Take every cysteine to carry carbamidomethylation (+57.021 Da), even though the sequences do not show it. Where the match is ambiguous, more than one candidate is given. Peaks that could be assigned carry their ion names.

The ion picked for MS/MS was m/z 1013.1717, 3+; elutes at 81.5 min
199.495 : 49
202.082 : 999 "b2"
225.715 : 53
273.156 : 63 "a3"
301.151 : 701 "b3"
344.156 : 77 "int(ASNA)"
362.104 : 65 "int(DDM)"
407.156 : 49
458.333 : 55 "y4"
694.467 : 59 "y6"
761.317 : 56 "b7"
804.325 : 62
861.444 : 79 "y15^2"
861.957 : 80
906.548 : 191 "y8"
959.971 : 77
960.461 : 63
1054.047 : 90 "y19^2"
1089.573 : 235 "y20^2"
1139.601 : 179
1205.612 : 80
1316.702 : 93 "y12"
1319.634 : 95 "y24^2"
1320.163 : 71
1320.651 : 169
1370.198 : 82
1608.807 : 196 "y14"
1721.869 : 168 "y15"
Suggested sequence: SNVVDDMVASNAILYESGEHPDHVVVIK (probable, 90%)
Mass error: +2.3 ppm
Explained intensity: 76%
Bonds covered: 12 of 27
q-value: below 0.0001
Stretches of unproven order: S1-N2, D5-M7, S10-I13, Y15-E16, S17-H20, P21-D22, H23-V24, V25-K28

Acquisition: Sample origin: Solanum lycopersicum. Sample conditions: strain: Micro-Tom; material: stamens from 10 mm floral buds. Digestion of the proteins employed trypsin. Mass spectrometer: Q Exactive.